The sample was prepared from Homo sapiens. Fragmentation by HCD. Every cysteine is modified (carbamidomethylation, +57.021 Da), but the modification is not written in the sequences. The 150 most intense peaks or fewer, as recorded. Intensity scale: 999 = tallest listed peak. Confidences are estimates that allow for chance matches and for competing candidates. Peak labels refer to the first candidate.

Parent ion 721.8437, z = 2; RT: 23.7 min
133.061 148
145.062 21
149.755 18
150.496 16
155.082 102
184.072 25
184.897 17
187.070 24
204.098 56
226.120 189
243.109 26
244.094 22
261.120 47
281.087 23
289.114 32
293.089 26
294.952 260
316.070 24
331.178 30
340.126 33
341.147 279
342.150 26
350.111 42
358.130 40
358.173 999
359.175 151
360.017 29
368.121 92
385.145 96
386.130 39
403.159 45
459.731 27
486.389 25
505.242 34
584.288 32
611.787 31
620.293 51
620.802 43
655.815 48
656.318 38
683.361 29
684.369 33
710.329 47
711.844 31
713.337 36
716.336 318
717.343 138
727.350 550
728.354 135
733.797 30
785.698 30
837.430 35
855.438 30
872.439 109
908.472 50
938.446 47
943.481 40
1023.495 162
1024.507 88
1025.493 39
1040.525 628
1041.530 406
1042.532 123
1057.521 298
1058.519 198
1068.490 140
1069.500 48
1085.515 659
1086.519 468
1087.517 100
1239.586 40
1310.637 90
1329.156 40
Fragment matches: [(133.061, "y1"), (145.062, "b2"), (155.082, "internal-PG"), (184.072, "b3-H2O"), (187.070, "y2-NH3"), (204.098, "y2"), (226.120, "internal-PGA"), (243.109, "y3-H2O"), (244.094, "y3-NH3"), (261.120, "y3"), (289.114, "b4"), (341.147, "y4-NH3"), (342.150, "y4-NH3 isotope"), (358.173, "y4"), (359.175, "internal-PGGF"), (385.145, "b5-H2O"), (386.130, "b5-NH3"), (403.159, "b5"), (505.242, "y5"), (611.787, "b14-NH3++"), (620.293, "b14++"), (655.815, "b15++"), (656.318, "b15++ isotope"), (710.329, "b8-NH3"), (713.337, "parent-NH3++"), (716.336, "y8"), (717.343, "y8 isotope"), (727.350, "b8"), (728.354, "b8 isotope"), (872.439, "y9"), (938.446, "b11"), (943.481, "y10"), (1023.495, "y11-NH3"), (1024.507, "y11-NH3 isotope"), (1040.525, "y11"), (1041.530, "y11 isotope"), (1042.532, "y11 2nd isotope"), (1057.521, "a12"), (1058.519, "a12 isotope"), (1068.490, "b12-NH3"), (1069.500, "b12-NH3 isotope"), (1085.515, "b12"), (1086.519, "b12 isotope"), (1087.517, "b12 2nd isotope"), (1239.586, "b14"), (1310.637, "b15")]
Matches:
* GSGSNPARPGGFPGAN (99%)
Elemental formula: C60H91N21O21
Share of listed intensity explained: 87%
Protein's organism: Homo sapiens
Measured neutral mass: 1441.673 Da